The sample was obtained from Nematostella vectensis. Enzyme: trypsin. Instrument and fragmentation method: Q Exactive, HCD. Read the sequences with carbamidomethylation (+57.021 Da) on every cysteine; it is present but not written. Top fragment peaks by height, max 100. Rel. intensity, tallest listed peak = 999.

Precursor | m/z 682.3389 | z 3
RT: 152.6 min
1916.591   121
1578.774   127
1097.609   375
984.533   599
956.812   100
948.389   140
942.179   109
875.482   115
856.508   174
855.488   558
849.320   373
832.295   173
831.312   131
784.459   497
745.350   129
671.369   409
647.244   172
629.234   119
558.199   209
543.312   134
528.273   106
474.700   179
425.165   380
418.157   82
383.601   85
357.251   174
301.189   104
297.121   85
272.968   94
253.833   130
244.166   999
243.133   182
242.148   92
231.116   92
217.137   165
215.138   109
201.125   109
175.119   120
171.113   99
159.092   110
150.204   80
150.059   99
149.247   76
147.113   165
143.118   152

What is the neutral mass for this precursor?
Computed: 2043.995 Da. Method: (m/z − 1.00728) × 3.

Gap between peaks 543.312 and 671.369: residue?
The gap is 128.057, which matches glutamine (Q), residue mass 128.059.

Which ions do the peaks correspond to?
internal-AV-CO	143.118
y_1	147.113
internal-AV	171.113
internal-LE-CO	215.138
internal-LQ	242.148
internal-LE	243.133
y_2	244.166
y_3	357.251
y_5	543.312
b_5-H2O	558.199
b_6-H2O	629.234
b_6	647.244
y_6	671.369
y_7	784.459
b_8-H2O	831.312
b_8-NH3	832.295
b_8	849.320
y_8	855.488
b_9	948.389
y_9	984.533
y_10	1097.609

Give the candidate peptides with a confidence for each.
ECTNAAMAVLEALQADLPK, 99%

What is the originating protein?
Exocyst complex component Sec3 PIP2-binding N-terminal domain-containing protein (NEMVEDRAFT_v1g228848, A7RVQ5), residues 285 to 303.

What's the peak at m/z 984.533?
At m/z 984.533: y_9, corresponding to the last 9 residues (EALQADLPK), charge 1+.

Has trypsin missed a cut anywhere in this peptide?
Zero missed sites.